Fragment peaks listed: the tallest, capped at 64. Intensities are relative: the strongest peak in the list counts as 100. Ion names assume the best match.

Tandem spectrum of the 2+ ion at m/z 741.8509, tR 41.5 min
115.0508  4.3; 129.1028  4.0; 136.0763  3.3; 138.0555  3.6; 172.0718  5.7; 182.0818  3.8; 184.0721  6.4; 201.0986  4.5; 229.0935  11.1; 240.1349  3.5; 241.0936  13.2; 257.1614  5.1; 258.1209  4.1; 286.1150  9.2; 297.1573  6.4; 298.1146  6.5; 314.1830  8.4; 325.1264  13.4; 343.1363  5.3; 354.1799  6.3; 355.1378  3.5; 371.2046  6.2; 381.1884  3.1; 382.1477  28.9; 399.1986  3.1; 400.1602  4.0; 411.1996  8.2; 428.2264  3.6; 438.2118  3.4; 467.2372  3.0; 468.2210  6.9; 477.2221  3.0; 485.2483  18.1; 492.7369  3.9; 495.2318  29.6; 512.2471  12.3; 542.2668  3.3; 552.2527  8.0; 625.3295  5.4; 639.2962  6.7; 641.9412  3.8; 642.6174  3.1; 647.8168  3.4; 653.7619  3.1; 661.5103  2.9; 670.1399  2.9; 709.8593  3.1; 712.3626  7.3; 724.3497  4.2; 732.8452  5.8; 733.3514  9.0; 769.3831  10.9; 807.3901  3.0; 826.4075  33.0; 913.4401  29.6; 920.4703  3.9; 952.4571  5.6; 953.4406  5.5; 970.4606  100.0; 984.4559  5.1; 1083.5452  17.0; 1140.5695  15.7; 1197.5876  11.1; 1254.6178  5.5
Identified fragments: no ion series assigned
ID: unidentified
Neutral mass: 1481.687 Da

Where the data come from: Species listed for the study: Homo sapiens and Mus musculus. The study maps the composition of the excitatory synapse by proteomics of postsynaptic density (PSD) preparations from human iPSC-derived induced neurons and third-trimester fetal human cortex. It also maps the interactors of the neurodevelopmental disorder proteins CUL3 and DDX3X by immunoprecipitation from adult mouse cortex, with IgG as control. Sample details: material: cortex; genotype: wild type; treatment: immunoprecipitation with anti-CUL3; time: adult; extract: immunoprecipitate. The peptides come from proteins digested with trypsin. Mass spectrometer Q Exactive, fragmentation HCD.